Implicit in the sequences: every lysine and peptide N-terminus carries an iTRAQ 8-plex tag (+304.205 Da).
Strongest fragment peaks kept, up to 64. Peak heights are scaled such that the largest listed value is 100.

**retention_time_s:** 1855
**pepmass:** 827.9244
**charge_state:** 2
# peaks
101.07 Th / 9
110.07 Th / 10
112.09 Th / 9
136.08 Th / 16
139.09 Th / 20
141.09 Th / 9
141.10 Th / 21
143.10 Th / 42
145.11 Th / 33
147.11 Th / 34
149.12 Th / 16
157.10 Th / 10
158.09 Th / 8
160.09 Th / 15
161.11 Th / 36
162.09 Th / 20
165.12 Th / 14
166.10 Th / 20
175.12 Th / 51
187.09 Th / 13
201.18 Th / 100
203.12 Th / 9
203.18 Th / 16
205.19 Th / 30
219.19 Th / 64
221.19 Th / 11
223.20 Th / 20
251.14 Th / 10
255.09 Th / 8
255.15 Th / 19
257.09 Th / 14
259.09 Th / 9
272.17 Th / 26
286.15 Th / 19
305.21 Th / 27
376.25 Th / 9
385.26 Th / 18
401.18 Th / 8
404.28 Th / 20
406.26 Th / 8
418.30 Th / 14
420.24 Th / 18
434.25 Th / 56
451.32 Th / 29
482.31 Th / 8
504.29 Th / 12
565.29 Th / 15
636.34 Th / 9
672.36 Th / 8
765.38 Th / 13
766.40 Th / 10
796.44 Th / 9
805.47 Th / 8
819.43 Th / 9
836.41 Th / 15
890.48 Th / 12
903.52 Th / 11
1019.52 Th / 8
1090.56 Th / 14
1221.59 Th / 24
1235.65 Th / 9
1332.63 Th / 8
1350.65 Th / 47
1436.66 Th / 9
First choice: EMAEAFASEIPR
Reliability: high, 99%
Other contenders: nothing close
PTMs: only the fixed ones | Bonds covered: 9 of 11 | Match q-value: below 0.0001 | From protein: AP-2 complex subunit alpha (A0A3Q1FPB4) | Location: 142-153
Assignments: R-NH3 immonium = 112.09 | y1-NH3 = 158.09 | y1 = 175.12 | y2-NH3 = 255.15 | y2 = 272.17 | intact tag = 305.21 | y3 = 385.26 | a1 = 406.26 | b1 = 434.25 | b2 = 565.29 | b3 = 636.34 | y6 = 672.36 | b4 = 765.38 | y7 = 819.43 | b5 = 836.41 | y8 = 890.48 | y9 = 1019.52 | y10 = 1090.56 | y11 = 1221.59

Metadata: The biological material was derived from Acanthochromis polyacanthus. The sample: material: whole brain; time: juvenile, 5 weeks old; extract: protein, tryptic peptides, SCX fractionated; mixed channels: control and elevated CO2 (short-term, long-term, inter-generational) for sensitive and tolerant parental phenotypes. Enzymatic digestion was performed using trypsin. Instrument = Q Exactive HF.